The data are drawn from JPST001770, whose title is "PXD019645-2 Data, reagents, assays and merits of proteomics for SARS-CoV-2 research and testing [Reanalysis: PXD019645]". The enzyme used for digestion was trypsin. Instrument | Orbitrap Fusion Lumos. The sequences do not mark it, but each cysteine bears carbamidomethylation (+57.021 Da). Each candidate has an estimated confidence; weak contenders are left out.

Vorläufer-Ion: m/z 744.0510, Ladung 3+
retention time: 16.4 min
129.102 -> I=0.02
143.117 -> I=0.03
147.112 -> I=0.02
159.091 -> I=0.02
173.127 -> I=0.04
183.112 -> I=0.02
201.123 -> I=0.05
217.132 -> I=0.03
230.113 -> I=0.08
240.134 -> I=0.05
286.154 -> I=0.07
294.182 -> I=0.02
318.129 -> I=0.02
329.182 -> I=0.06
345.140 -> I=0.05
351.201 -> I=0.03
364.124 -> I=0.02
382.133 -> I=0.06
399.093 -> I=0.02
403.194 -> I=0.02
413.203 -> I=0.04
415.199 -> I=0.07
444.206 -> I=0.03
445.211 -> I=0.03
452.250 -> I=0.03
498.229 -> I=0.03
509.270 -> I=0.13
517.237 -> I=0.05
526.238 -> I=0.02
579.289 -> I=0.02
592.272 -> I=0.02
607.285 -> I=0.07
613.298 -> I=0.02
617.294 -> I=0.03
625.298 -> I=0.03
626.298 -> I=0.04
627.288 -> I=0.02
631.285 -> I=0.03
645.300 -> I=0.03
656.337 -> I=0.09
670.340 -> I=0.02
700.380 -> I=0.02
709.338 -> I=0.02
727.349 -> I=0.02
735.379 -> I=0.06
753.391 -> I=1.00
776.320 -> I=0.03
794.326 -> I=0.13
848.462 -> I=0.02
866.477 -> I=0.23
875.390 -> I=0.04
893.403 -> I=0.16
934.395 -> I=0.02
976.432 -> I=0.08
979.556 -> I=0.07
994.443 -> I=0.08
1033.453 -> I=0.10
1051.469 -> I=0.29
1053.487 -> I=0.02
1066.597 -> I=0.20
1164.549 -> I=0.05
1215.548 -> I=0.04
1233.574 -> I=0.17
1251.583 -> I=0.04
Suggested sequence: EDHPLSDVTGISLLPFGTGFK
Estimated confidence: 99%
Modified residues: none | Molecular formula: C102H156N24O32 | Calculated mass: 2229.1317 Da | Error: -0.3 ppm | Intensity explained: 80% | Bonds covered: 16 of 20 | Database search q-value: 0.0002 | Precursor neutral mass: 2229.131 Da | Stretches of unproven order: E1-H3, P4-L5, S6-D7
Peak identities: 147.112 y1 | 294.182 y2 | 351.201 y3 | 452.250 y4 | 509.270 y5 | 656.337 y6 | 753.391 y7 | 866.477 y8 | 979.556 y9 | 1066.597 y10 | 382.133 b3 | 592.272 b5 | 794.326 b7 | 893.403 b8 | 994.443 b9 | 1051.469 b10 | 526.238 b10++ | 1164.549 b11 | 1251.583 b12 | 626.298 b12++ | 129.102 y1-H2O | 735.379 y7-H2O | 848.462 y8-H2O | 364.124 b3-H2O | 776.320 b7-H2O | 875.390 b8-H2O | 976.432 b9-H2O | 1033.453 b10-H2O | 517.237 b10-H2O++ | 1233.574 b12-H2O | 617.294 b12-H2O++ | 173.127 int(LS-CO) | 183.112 int(LS-H2O) | 201.123 int(LS) | 403.194 int(PFGT) | 413.203 int(PLSD) | 607.285 int(PFGTGF)